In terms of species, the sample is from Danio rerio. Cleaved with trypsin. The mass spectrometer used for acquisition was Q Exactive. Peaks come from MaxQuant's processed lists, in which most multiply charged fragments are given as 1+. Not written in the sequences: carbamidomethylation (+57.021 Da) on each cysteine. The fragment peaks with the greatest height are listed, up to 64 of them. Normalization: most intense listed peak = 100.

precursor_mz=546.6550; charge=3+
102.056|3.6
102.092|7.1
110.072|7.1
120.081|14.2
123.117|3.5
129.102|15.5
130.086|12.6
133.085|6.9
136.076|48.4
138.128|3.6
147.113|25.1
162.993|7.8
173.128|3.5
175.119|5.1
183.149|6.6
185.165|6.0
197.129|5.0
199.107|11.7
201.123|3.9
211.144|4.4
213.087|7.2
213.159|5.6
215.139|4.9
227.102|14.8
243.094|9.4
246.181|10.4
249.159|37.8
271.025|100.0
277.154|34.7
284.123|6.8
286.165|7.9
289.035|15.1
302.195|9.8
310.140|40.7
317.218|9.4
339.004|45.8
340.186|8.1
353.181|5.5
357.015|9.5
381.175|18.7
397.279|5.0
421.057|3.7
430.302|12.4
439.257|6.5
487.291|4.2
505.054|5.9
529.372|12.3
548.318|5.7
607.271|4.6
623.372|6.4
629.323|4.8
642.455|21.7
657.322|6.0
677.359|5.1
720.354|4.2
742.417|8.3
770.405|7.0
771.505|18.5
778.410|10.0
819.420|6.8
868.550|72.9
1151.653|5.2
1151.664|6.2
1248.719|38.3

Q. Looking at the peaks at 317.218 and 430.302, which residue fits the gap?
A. They sit 113.084 apart, and that matches leucine or isoleucine (L/I) (residue mass 113.084).

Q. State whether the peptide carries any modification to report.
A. The answer is no.

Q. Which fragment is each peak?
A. y(1)+ 147.113; y(2)+ 246.181; y(3)+ 317.218; y(4)+ 430.302; y(5)+ 529.372; y(6)+ 642.455; y(8)+ 868.550; y(11)+ 1151.664; y(12)+ 1248.719; b(2)+ 277.154; b(4)+ 487.291; b(7)+ 770.405; y(1)-H2O+ 129.102; y(1)-NH3+ 130.086; a(2)+ 249.159; a(7)+ 742.417; LP-CO internal 183.149; LV-CO internal 185.165; PE-CO internal 199.107; LP internal 211.144; PD internal 213.087; LV internal 213.159; PE internal 227.102; PDA internal 284.123; PPD internal 310.140; PEL internal 340.186; PPDA internal 381.175; LVLA internal 397.279; PELV internal 439.257; PPDAPE internal 607.271; PELVLA internal 623.372; imm(E) 102.056; imm(Y) 136.076

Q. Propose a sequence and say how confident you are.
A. YLLPPDAPELVLAVK
Conf.: almost certain

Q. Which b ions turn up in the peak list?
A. b2, b4 and b7.

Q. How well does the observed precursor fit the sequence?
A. Taking 546.6553 as the calculated m/z, the error equals -0.5 ppm.